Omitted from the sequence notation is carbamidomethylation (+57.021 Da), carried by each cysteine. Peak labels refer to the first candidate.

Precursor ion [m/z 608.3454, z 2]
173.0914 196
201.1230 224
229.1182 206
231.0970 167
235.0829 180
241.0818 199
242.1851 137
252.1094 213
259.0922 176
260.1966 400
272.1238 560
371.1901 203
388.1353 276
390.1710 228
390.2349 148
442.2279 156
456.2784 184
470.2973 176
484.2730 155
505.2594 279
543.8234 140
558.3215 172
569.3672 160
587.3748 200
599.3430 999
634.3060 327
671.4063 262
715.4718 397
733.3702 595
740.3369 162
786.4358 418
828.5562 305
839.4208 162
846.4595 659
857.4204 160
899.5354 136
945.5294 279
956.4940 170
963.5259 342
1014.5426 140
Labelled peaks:
y2 +LK	260.1966
y5 +EVV	587.3748
y6 +K	715.4718
y7 +I	828.5562
y9^2 +EE	543.8234
b2 +EE	259.0922
b3 +E	388.1353
b7	857.4204
b8 +V	956.4940
y2-H2O	242.1851
y5-H2O	569.3672
y8-H2O^2	470.2973
b2-H2O	241.0818
b7-H2O	839.4208
a2	231.0970
p-H2O^2	599.3430
int(KEVV)	456.2784
Match: EEEIKEVVLK
Chance of being right: 0.99
Other candidates: -
Molecular formula: C54H94N12O19 | Error: +0.4 ppm | Explained intensity: 41% | Backbone bonds with an ion: 7 of 9 | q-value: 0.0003 | Protein: Probable 6-oxopurine nucleoside phosphorylase (aq_568, O66839) | Position in protein: 246-255 | Taxon: Aquifex aeolicus | Neutral mass: 1214.676 Da

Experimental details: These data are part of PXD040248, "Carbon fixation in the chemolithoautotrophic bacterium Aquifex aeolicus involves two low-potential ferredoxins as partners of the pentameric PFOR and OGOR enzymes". The sample comes from Aquifex aeolicus. Experimental condition: strain: VF5; material: cells; medium: SME mineral medium with H2/CO2 and thiosulfate; time: late exponential phase; extract: soluble fraction. The protease used was trypsin. The spectra come from Q Exactive, and fragmentation was by HCD.